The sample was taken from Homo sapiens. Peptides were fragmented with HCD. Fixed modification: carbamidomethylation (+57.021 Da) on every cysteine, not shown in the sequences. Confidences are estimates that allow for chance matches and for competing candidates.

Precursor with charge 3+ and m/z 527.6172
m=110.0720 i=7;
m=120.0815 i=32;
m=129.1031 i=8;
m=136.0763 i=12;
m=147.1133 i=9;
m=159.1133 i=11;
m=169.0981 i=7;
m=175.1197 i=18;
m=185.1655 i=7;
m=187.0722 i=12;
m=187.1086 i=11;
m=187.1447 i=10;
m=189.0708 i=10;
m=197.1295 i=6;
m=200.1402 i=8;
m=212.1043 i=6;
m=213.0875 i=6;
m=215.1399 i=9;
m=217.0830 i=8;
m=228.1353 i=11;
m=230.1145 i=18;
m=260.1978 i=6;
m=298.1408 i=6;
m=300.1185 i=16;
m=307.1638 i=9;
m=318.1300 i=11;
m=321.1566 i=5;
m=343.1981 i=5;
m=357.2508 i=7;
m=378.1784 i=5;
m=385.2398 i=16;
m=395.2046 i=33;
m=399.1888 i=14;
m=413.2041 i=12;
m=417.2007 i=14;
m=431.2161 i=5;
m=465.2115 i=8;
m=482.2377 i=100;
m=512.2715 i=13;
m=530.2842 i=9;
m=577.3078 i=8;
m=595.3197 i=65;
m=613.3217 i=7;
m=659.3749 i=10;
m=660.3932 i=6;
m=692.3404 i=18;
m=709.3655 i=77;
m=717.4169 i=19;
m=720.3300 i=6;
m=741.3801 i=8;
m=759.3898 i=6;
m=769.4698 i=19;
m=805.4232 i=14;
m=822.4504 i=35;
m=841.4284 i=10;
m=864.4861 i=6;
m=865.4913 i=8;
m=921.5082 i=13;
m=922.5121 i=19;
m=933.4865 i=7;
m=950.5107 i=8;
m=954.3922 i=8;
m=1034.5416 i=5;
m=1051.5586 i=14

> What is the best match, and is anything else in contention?
VSETITQLNLSGYR, probability 99%

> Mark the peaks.
136.0763 [imm. Y], 159.1133 [a2], 169.0981 [b2-H2O], 175.1197 [y1], 187.1086 [b2], 187.1447 [int. TI-CO], 197.1295 [int. TI-H2O], 200.1402 [int. LN-CO], 212.1043 [int. TQ-H2O], 215.1399 [int. TI], 217.0830 [int. SE], 228.1353 [int. LN], 230.1145 [int. TQ], 298.1408 [b3-H2O], 300.1185 [int. SET-H2O], 318.1300 [int. SET], 321.1566 [y2-NH3], 343.1981 [int. ITQ], 378.1784 [y3-NH3], 395.2046 [y3], 399.1888 [b4-H2O], 417.2007 [b4], 431.2161 [int. SETI], 465.2115 [y4-NH3], 482.2377 [y4], 512.2715 [b5-H2O], 530.2842 [b5], 577.3078 [y5-H2O], 595.3197 [y5], 613.3217 [b6-H2O], 692.3404 [y6-NH3], 709.3655 [y6], 741.3801 [y13²⁺], 759.3898 [b7], 805.4232 [y7-NH3], 822.4504 [y7], 933.4865 [y8-NH3], 950.5107 [y8], 1051.5586 [y9]

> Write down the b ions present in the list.
b2, b4, b5 and b7.